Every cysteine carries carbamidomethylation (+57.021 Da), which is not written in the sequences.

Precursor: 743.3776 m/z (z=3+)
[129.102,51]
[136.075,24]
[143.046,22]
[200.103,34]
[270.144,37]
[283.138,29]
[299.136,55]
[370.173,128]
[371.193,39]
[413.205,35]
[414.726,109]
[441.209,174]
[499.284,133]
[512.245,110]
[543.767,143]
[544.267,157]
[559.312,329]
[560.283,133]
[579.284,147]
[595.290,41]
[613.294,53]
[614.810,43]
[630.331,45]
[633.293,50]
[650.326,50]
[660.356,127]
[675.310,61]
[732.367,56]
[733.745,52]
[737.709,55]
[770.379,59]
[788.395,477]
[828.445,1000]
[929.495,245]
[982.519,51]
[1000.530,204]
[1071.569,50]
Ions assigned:
828.45: y8
788.40: b8
559.31: y5
929.50: y9
1000.53: y10
441.21: internal-PSGGAA
544.27: b12^2 iso1
579.28: b13^2
543.77: b12^2
370.17: internal-PSGGA
660.36: y6
414.73: y8^2
675.31: b7
770.38: b8-18
299.14: internal-PSGG
737.71: precursor-17^3
982.52: y10-18
129.10: y1-18
650.33: b15^2
1071.57: y11
614.81: b14^2
371.19: internal-GEAL
270.14: internal-ATP
413.21: internal-PSVE
200.10: internal-GAA
Candidates:
#1 ASMKGEALPSGGAAATPATPSVEK [highly likely, 90%]
Formula: C94H158N26O34S
Theoretical neutral mass: 2227.1154 Da
Share of listed intensity explained: 84%
Bonds covered: 9 of 23
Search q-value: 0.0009
Precursor neutral mass: 2227.111 Da
Residues the ladder does not order: A1-A7, P9-G12, P17-A18, P20-K24

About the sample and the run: Digestion of the proteins employed trypsin. These are HCD spectra acquired on Q Exactive.